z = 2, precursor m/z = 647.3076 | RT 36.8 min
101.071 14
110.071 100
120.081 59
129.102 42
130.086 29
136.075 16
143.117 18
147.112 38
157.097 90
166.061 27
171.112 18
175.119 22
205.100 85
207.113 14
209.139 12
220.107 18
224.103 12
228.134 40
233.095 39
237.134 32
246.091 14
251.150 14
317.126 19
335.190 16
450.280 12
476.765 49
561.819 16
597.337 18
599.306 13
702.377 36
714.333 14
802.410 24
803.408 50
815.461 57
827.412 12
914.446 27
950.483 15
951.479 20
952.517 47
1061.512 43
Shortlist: {"TMFSLDTYSTK": "very high"}
PTMs: none; Calculated mass: 1292.5959 Da; Mass error: +3.7 ppm; Explained intensity: 35%; Bonds covered: 7 of 10; Stretches of unproven order: T1-M2, T7-Y8, S9-T10
Fragment assignments: imm. F at 120.081 | y1-H2O at 129.102 | y1-NH3 at 130.086 | imm. Y at 136.075 | y1 at 147.112 | a2 at 205.100 | b2 at 233.095 | y3 at 335.190 | y5 at 599.306 | y6 at 714.333 | y7 at 827.412 | y8 at 914.446 | y9 at 1061.512

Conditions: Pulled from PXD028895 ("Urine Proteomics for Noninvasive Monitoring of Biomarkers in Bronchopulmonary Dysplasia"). Sample origin: Homo sapiens. The proteins underwent trypsin digestion. Run on Q Exactive, fragmented with HCD.